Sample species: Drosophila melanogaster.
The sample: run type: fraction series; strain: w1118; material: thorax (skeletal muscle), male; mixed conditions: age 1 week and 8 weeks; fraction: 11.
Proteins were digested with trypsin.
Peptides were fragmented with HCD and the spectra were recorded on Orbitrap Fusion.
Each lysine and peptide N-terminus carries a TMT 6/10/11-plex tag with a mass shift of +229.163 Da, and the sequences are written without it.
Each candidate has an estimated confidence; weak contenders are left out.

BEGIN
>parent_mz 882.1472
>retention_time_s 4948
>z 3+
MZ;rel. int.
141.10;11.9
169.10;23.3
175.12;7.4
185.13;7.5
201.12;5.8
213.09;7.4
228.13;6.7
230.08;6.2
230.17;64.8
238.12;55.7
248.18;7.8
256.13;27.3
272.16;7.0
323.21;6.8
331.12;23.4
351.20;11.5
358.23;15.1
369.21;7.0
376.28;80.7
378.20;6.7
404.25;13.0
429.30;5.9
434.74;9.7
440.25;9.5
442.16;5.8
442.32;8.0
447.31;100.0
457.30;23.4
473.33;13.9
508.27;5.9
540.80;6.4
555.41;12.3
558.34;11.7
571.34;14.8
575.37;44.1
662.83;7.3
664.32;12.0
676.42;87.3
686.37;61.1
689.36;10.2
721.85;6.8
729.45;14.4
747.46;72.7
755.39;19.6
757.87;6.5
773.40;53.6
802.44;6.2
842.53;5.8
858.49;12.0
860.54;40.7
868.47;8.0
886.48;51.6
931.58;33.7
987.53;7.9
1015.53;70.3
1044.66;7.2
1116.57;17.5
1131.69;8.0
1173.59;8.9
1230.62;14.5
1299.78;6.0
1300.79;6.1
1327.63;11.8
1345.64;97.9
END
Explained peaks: y2 447.31; b12 1345.64; y4 676.42; y1 376.28; y5 747.46; b8 1015.53; cleaved tag 230.17; b5 686.37; internal PAS-H2O 238.12; b6 773.40; b7 886.48; y3 575.37; y6 860.54; y7 931.58; internal PAS 256.13; internal TGGD 331.12; b3 457.30; internal PA 169.10; b6-H2O 755.39; b9 1116.57; b2 358.23; b4 571.34; b11 1230.62; y5-H2O 729.45; a7 858.49; internal PA-CO 141.10; b12-H2O 1327.63; y3-NH3 558.34; internal PASLA 440.25; b10 1173.59; b7-H2O 868.47; y9 1131.69; a8 987.53; internal LA 185.13; internal DP 213.09; y8 1044.66; internal PASL 369.21; internal ASL 272.16; internal ND 230.08; y11 isotope 1300.79; y11 1299.78; a3 429.30; internal SL 201.12; y6-H2O 842.53
Best candidate: GAVNDSLETGGDPASLALATQAK (99%)
Modifications: only the fixed ones
Formula: C107[13C]8H192N28[15N]2O40
Calculated mass: 2643.4121 Da
Precursor mass error: +2.9 ppm
Explained intensity: 88%
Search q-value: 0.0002
Protein match: 2-(3-amino-3-carboxypropyl)histidine synthase subunit 2 (Dph2, Q9VFE9)
Species: Drosophila melanogaster
Observed mass: 2643.420 Da
Residues the ladder does not order: G1-A2, P13-A14